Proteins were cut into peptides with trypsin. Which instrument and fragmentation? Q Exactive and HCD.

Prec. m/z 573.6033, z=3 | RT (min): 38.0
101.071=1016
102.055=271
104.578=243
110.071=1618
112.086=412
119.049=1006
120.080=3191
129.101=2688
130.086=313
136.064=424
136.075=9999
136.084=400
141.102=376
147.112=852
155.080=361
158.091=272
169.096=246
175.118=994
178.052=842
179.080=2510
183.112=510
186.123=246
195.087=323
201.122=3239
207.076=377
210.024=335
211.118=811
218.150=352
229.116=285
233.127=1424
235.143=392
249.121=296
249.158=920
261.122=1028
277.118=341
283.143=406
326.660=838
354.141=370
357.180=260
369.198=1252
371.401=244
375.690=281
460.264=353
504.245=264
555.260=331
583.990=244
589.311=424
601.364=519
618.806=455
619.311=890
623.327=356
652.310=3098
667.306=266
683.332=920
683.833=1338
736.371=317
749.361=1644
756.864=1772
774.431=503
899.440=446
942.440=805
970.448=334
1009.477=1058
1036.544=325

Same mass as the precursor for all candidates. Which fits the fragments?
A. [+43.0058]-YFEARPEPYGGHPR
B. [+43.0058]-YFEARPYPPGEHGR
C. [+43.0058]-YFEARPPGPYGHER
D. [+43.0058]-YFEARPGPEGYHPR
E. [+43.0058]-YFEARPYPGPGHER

Best fit: B
b and y ions matched to peaks: 7 for A, 13 for B, 7 for C, 7 for D and 11 for E.

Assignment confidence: 90%
Annotated peaks: 102.055 Imm-E, 110.071 Imm-H, 112.086 Imm-R-NH3, 120.080 Imm-F, 136.075 Imm-Y, 155.080 int. PG, 158.091 y1-NH3, 175.118 y1, 179.080 a1, 195.087 int. HG, 207.076 b1, 233.127 int. PY-CO, 249.121 int. FE-CO, 261.122 int. PY, 277.118 int. FE, 326.660 y6^2, 354.141 b2, 369.198 y3, 555.260 y5, 618.806 y11^2, 652.310 y6, 683.332 y12^2, 683.833 y12^2+i, 749.361 y7, 756.864 y13^2, 942.440 a7, 970.448 b7, 1009.477 y9